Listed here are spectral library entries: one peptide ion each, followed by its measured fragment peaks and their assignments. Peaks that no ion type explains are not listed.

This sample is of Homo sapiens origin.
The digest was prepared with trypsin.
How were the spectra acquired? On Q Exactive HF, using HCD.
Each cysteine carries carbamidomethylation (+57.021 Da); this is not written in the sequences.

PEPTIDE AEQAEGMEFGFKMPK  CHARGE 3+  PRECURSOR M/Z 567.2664
120.081 520 imm(F)
129.102 588 y1-H2O
147.112 229 y1
173.092 1000 a2
201.087 627 b2
226.155 82 y2-H2O
240.099 104 EQ-H2O internal
244.166 533 y2
258.109 303 EQ internal
329.146 236 b3
375.205 92 y3
427.732 107 y7++
483.246 91 y8-H2O++
586.287 339 y10++
641.804 95 y11-H2O++
650.808 175 y11++
686.324 238 y12++
686.824 289 y12++ isotope
707.394 420 y6
741.348 264 y13-H2O++
741.841 457 y13-NH3++
854.457 370 y7
983.503 407 y8
1171.559 187 y10
Match confidence: almost certain

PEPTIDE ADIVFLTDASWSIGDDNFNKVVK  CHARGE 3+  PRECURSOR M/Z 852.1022
120.081 595 imm(F)
129.103 151 y1-H2O
159.091 111 imm(W)
272.161 114 a3
300.157 1000 b3
399.223 437 b4
546.285 132 b5
668.353 119 y12++
840.427 309 y15++
846.429 160 prec-NH3+++
897.942 132 y16++
948.459 684 y17++
1005.003 334 y18++
1078.538 995 y9
1135.578 921 y10
1248.648 382 y11
1335.680 465 y12
1521.755 314 y13
Match confidence: almost certain

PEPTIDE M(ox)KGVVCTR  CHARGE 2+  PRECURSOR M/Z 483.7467
175.119 53 y1
212.139 204 b2-CH4SO
276.137 97 b2
276.167 24 y2
333.158 45 b3
404.232 20 a4
410.227 57 y7++
419.170 16 y3-NH3
432.222 19 b4
436.197 118 y3
451.747 76 prec-CH4SO++
535.265 281 y4
634.334 157 y5
691.355 1000 y6
819.450 98 y7
Match confidence: almost certain